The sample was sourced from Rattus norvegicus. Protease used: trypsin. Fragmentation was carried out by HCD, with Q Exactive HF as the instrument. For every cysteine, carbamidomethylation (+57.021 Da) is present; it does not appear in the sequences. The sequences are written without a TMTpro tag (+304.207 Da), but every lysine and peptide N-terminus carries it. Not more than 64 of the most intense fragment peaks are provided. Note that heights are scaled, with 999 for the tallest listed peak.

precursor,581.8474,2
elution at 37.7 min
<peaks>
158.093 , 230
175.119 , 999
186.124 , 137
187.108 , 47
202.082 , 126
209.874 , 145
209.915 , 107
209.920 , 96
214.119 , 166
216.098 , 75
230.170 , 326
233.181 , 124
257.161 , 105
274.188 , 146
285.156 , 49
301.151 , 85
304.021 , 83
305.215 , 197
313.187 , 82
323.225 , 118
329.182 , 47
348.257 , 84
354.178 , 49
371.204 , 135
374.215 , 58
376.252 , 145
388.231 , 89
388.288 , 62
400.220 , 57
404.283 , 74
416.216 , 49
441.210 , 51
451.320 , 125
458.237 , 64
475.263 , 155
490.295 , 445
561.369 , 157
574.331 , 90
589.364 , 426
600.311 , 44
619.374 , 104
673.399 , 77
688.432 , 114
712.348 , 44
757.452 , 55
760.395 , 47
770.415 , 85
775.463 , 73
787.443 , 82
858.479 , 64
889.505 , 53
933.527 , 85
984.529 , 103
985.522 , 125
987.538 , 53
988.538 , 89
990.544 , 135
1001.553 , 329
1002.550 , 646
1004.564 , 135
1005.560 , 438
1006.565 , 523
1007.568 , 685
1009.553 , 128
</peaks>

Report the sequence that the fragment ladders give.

Neutral mass 1161.680 Da (precursor m/z 581.8474, 2+).

y ions, from the C-terminus, starting at water plus a proton (19.018):
y1 175.119: +156.101 = R
y2 274.188: +99.069 = V
y3 388.231: +114.043 = N
y4 475.263: +87.032 = S
y5 574.331: +99.068 = V
y6 673.399: +99.068 = V
y7 787.443: +114.044 = N
Subtracting the last y ion from MH+: 375.24 = A with the terminal +304.21

The b series is read from the N-terminus and starts from a proton (1.007):
b1 376.252: +375.245 = A with the terminal +304.21
b2 490.295: +114.043 = N
b3 589.364: +99.069 = V
b4 688.432: +99.068 = V
b5 775.463: +87.031 = S
b6 889.505: +114.042 = N
Gap between the last b ion and the whole peptide (MH+, less water): 255.17 = a gap (could be R + V, in either order)

The match is ANVVSNVR (calculated mass 1161.679 Da).

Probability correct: 0.99
Peak labels: 175.12 [y1+], 274.19 [y2+], 388.23 [y3+], 475.26 [y4+], 574.33 [y5+], 673.40 [y6+], 787.44 [y7+], 376.25 [b1+], 490.30 [b2+], 589.36 [b3+], 688.43 [b4+], 775.46 [b5+], 889.51 [b6+], 158.09 [y1-NH3+], 257.16 [y2-NH3+], 371.20 [y3-NH3+], 458.24 [y4-NH3+], 770.42 [y7-NH3+], 757.45 [b5-H2O+], 348.26 [a1+], 561.37 [a3+], 301.15 [internal VSN], 313.19 [internal NVV], 400.22 [internal NVVS], 305.22 [intact tag]